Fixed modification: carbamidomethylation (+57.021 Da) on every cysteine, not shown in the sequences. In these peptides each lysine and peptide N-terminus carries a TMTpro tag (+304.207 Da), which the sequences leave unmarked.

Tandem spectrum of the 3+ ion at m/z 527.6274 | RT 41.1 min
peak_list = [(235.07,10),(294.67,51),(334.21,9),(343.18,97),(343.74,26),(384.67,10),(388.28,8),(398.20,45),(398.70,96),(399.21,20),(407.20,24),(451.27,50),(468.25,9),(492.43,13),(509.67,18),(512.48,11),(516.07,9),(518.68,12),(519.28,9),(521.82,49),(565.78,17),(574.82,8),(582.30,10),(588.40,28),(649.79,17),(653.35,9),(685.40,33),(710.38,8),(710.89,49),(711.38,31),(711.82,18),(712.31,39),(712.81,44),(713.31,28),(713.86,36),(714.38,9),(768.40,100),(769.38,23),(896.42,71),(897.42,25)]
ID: YNADQPHK
Certainty: 0.99
Modified residues: only the fixed ones | Monoisotopic mass: 1579.8604 Da | Error: -0.0 ppm | Intensity explained: 51% | Taxon: Streptomyces formicae | Precursor neutral mass: 1579.860 Da | Cleavage: one end was not made by the enzyme
Interpreted peaks:
- 451.27: y1
- 588.40: y2
- 294.67: y2 2+
- 685.40: y3
- 343.18: y3 2+
- 407.20: y4 2+
- 468.25: b1
- 582.30: b2
- 653.35: b3
- 768.40: b4
- 384.67: b4 2+
- 896.42: b5
- 565.78: b7 2+
- 521.82: precursor-H2O 3+
- 769.38: b4 isotope
- 897.42: b5 isotope

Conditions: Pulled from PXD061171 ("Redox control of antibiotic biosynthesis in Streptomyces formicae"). The sample derives from Streptomyces formicae. The sample: material: whole-cell biomass; medium: SFM agar; time: 5 days growth. The proteins underwent trypsin digestion. Which instrument and fragmentation? Orbitrap Eclipse and CID. Low-resolution MS/MS; allow 0.5 m/z on fragment masses.